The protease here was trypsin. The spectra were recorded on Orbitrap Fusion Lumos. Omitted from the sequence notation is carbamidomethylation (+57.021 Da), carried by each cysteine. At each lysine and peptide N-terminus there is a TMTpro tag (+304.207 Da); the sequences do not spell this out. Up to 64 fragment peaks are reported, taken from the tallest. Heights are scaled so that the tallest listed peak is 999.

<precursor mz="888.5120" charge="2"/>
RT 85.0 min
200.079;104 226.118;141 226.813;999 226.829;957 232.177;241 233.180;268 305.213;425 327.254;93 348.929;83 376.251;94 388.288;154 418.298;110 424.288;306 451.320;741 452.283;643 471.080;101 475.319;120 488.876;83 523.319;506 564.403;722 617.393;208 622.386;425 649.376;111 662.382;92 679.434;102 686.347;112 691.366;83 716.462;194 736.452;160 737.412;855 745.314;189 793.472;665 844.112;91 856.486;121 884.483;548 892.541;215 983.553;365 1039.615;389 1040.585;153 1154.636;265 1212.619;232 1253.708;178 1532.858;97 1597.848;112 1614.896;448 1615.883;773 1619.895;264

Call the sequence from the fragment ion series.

The precursor at m/z 888.5120 with charge 2+ has a neutral mass of 1775.009 Da.

y series read C-terminus first; origin at water plus a proton (19.018):
y1 451.320: +432.302 = K(+304.21)
y2 564.403: +113.083 = L/I
y3 679.434: +115.031 = D
y4 736.452: +57.018 = G
y5 793.472: +57.020 = G
y6 892.541: +99.069 = V
y7 1039.615: +147.074 = F
y8 1154.636: +115.021 = D
y9 1253.708: +99.072 = V
Whole peptide (MH+) minus the last y ion: 522.31 = a gap, perhaps A + F, after taking off the terminal +304.21

From the N-terminus, the b series, with one proton (1.007) as its origin:
b1 452.283: +451.276 = F with the terminal +304.21
b2 523.319: +71.036 = A
b3 622.386: +99.067 = V
b4 737.412: +115.026 = D
b5 884.483: +147.071 = F
b6 983.553: +99.070 = V
b7 1040.585: +57.032 = G
b9 1212.619: +172.034 = a gap, perhaps D + G
Taking water and the last b ion from MH+ leaves 545.39 = a gap, perhaps K(+304.21) + L/I

We match the spectrum to FAVDFVGGDLK, calculated mass 1775.011 Da. Caveat: nothing in these steps tells L from I.

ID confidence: 0.99
Peak identities: cleaved tag (305.213) | a1 (424.288) | y1 (451.320) | b1 (452.283) | b2 (523.319) | y2 (564.403) | b3 (622.386) | y3 (679.434) | y4 (736.452) | b4 (737.412) | y5 (793.472) | a5 (856.486) | b5 (884.483) | y6 (892.541) | b6 (983.553) | y7 (1039.615) | b7 (1040.585) | y8 (1154.636) | b9 (1212.619) | y9 (1253.708)